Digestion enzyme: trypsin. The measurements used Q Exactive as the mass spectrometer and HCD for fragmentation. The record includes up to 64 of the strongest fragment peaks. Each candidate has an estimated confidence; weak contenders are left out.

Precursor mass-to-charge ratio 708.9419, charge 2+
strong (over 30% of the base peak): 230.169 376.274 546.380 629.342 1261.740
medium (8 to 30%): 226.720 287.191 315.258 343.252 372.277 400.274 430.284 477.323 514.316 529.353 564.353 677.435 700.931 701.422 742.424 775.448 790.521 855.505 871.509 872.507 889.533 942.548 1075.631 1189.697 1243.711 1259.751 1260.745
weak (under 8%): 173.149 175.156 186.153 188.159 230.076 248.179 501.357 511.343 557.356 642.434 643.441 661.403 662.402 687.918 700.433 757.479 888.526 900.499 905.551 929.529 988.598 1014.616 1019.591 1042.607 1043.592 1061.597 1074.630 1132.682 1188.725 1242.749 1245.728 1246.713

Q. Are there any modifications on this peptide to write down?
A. Yes. On the peptide: a TMT 6/10/11-plex tag on the N-terminus and a TMT 6/10/11-plex tag on K9.

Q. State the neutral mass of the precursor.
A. M = (m/z − 1.00728) × 2 = 1415.869 Da.

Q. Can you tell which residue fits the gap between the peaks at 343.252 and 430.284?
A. The observed gap, 87.032, agrees with the residue mass of serine (S), 87.032.

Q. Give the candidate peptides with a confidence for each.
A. [TMT6plex]-ISVLNDGLK[TMT6plex]
Probability: 99%

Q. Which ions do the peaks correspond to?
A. cleaved tag at 230.169 | a1 at 315.258 | b1 at 343.252 | y1 at 376.274 | b2 at 430.284 | a3 at 501.357 | b3-18 at 511.343 | b3 at 529.353 | y3 at 546.380 | b4 at 642.434 | y4 at 661.403 | prec-17^2 at 700.433 | y5 at 775.448 | b6 at 871.509 | y6 at 888.526 | y8 at 1074.630

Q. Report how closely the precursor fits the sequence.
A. The calculated m/z is 708.9450, so the error is -4.3 ppm.

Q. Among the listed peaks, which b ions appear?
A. b1, b2, b3, b4 and b6.